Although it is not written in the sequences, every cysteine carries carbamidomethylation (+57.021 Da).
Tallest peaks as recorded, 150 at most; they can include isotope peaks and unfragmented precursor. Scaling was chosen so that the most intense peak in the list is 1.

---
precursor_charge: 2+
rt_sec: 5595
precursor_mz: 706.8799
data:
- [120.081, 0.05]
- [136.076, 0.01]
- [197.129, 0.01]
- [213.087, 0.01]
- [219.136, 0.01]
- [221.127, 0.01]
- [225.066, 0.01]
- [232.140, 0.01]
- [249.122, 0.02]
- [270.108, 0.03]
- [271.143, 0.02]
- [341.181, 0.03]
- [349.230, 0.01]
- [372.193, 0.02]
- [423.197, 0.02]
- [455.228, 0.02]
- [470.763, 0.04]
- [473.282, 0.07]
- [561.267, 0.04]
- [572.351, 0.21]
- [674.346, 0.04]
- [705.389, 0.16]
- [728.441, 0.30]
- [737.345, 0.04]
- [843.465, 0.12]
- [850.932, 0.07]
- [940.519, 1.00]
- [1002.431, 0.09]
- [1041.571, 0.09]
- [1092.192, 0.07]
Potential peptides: {"[Gln->pyro-Glu]-QLFTPDGVVGALGR": "high, 90%"}
Precursor mass error: -0.5 ppm
Share of listed intensity explained: 76%
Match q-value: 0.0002
Protein match: Plastid lipid-associated protein/fibrillin conserved domain-containing protein (CHLRE_16g674800v5, A0A2K3CVH1)
Residues: 187-200
Protein's organism: Chlamydomonas reinhardtii
Measured neutral mass: 1411.745 Da
Residues whose order the peaks leave open: Q1-F3, G7-V8, G10-L12, G13-R14
What each peak is: imm(F) 120.08, a2 197.13, internal PD 213.09, internal FT-CO 221.13, y2 232.14, internal FT 249.12, internal PDG 270.11, b3 372.19, b4-H2O 455.23, y10++ 470.76, y5 473.28, y6 572.35, y8 728.44, y9 843.47, y10 940.52, y11 1041.57

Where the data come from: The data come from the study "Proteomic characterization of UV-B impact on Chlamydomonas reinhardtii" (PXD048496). Organism: Chlamydomonas reinhardtii. Sample details: material: cells, membrane-enriched pellet; treatment: UV-B; time: 16 h; medium: High Salt Medium. Digestion was done with trypsin. Source instrument: Q Exactive HF.